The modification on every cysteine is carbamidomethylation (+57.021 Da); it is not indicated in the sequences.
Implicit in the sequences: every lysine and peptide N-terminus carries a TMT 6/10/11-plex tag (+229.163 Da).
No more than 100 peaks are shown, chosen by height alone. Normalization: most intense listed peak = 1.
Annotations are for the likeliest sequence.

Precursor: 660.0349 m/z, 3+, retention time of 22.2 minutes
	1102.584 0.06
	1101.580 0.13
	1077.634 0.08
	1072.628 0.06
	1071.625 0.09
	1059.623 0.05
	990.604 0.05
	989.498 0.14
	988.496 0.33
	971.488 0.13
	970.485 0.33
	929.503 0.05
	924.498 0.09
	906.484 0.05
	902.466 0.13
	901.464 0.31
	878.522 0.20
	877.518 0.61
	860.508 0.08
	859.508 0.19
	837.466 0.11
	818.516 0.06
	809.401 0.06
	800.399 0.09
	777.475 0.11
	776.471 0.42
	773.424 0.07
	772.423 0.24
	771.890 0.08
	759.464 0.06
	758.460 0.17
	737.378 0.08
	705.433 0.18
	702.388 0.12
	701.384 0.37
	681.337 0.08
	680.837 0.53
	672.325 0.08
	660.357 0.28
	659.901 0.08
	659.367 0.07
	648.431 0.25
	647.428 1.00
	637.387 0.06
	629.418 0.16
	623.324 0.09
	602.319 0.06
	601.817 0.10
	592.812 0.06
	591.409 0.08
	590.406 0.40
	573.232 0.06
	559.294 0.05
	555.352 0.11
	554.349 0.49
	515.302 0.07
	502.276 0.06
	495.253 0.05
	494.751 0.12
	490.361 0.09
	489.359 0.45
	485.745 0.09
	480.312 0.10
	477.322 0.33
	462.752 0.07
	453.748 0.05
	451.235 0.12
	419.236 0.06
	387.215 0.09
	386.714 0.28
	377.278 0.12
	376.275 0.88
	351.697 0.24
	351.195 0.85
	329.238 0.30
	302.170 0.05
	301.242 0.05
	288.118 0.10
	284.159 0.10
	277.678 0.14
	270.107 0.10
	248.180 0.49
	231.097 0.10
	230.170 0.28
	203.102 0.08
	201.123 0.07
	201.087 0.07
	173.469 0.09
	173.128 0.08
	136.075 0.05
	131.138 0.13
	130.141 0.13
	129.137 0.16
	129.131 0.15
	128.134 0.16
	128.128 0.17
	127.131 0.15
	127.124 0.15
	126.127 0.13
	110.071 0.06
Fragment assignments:
y1: 376.28
y2: 489.36
y3: 590.41
y4: 647.43
y5: 776.47
y6: 877.52
y7: 990.60
y8: 1077.63
b1: 329.24
b3: 554.35
b4: 701.38
b5: 772.42
b6: 901.46
b7: 988.50
b8: 1101.58
y4-H2O: 629.42
y5-H2O: 758.46
y6-H2O: 859.51
y8-H2O: 1059.62
b4-CH4SO: 637.39
b6-CH4SO: 837.47
b7-CH4SO: 924.50
b7-H2O: 970.49
a1: 301.24
internal SI-CO: 173.13
internal AE: 201.09
internal SI: 201.12
internal TE-CO: 203.10
internal TE: 231.10
internal AES-H2O: 270.11
internal SIT-H2O: 284.16
internal AES: 288.12
internal SIT: 302.17
internal PQM[Oxidation]AE: 573.23
intact tag: 230.17
reporter: 126.13
reporter: 127.12
reporter: 127.13
reporter: 128.13
reporter: 128.13
reporter: 129.13
reporter: 129.14
reporter: 130.14
reporter: 131.14
y1 iso1: 377.28
y2 iso1: 490.36
b3 iso1: 555.35
y3 iso1: 591.41
y4 iso1: 648.43
b4 iso1: 702.39
y5-H2O iso1: 759.46
b5 iso1: 773.42
y5 iso1: 777.48
y6-H2O iso1: 860.51
y6 iso1: 878.52
b6 iso1: 902.47
b7-H2O iso1: 971.49
b7 iso1: 989.50
b8 iso1: 1102.58
Call: VPQM[Oxidation]AESITEGTLK (confident)
PTMs: oxidation on M4
Chemical formula: C80[13C]8H150N18[15N]2O28S
Theoretical neutral mass: 1977.0858 Da
Share of listed intensity explained: 67%
Cleavages seen: 12 of 13
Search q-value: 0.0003
Observed mass: 1977.083 Da

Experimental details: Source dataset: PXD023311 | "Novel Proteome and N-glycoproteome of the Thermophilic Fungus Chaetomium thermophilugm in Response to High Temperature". organism=Thermochaetoides thermophila. Recorded for this sample: strain: CGMCC 3.17990; material: mycelium; medium: CCM medium; time: 3 days growth; temperature: 30, 50 and 55 °C mixed in one TMT set; fraction: 17. Enzyme used for proteolysis: trypsin. Run on Q Exactive Plus, fragmented with HCD.